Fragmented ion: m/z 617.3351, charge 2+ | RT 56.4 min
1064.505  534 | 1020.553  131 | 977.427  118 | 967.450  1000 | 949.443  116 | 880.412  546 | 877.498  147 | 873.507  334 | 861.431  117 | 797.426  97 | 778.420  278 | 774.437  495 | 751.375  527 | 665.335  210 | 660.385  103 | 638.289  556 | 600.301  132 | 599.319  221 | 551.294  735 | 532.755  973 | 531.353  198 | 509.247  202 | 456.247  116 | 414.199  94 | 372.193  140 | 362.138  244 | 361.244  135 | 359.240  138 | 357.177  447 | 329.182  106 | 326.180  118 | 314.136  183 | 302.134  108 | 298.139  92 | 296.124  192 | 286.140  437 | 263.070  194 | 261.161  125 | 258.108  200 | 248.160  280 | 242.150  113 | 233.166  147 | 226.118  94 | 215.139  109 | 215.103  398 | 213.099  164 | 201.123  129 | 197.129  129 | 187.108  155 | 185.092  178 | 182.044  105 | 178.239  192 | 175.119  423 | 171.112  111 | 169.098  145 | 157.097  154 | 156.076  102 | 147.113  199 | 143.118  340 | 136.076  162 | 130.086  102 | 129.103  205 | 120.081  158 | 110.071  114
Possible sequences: {"VDAAVINPGALGH": "99%"}
Elemental formula: C54H88N16O17; Calculated mass: 1232.6513 Da; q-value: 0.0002; Neutral mass: 1232.656 Da; Specificity: one end was not made by the enzyme
Peak annotations: 110.07 [imm. H]; 156.08 [y1]; 187.11 [a2]; 213.10 [y2]; 215.10 [b2]; 226.12 [int(PGA)]; 242.15 [int(AAV)]; 258.11 [int(DAA)]; 286.14 [b3]; 326.18 [y3]; 329.18 [a4]; 357.18 [b4]; 456.25 [b5]; 551.29 [y6]; 665.34 [y7]; 778.42 [y8]; 877.50 [y9]

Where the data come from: The sample was sourced from Moorella thermoacetica ATCC 39073. The peptides result from digestion with trypsin. Acquisition details: instrument Orbitrap Fusion Lumos, fragmentation HCD.